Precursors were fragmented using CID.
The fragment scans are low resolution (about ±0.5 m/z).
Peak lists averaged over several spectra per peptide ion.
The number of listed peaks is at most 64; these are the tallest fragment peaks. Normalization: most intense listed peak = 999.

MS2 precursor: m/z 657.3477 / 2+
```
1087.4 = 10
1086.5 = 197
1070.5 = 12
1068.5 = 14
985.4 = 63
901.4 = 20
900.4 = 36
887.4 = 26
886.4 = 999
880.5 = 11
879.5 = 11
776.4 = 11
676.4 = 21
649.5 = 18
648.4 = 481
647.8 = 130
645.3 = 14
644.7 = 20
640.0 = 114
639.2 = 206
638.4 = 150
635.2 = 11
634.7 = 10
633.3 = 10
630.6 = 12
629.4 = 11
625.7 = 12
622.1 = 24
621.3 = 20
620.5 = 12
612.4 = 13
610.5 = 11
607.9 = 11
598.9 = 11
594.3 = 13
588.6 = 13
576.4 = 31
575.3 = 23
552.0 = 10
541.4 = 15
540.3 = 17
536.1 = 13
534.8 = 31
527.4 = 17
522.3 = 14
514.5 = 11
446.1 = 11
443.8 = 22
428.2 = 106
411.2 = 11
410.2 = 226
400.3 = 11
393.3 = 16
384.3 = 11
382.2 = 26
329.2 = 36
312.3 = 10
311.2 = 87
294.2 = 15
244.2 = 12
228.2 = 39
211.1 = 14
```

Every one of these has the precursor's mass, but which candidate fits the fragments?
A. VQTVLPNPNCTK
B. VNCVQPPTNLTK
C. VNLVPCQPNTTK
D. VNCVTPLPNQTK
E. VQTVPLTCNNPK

E = VQTVPLTCNNPK. Per candidate, the matched b and y ions number 11 for A, 2 for B, 1 for C, 1 for D and 13 for E.

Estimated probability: 99%
Marked peaks: b2+ = 228.2 | b3-H2O+ = 311.2 | b3+ = 329.2 | b4-H2O+ = 410.2 | b4+ = 428.2 | y8++ = 443.8 | y10-H2O++ = 534.8 | y5+ = 575.3 | b6+ = 638.4 | precursor-H2O++ = 648.4 | y6+ = 676.4 | y8+ = 886.4 | y8+ isotope = 887.4 | y9+ = 985.4 | y10+ = 1086.5 | y10+ isotope = 1087.4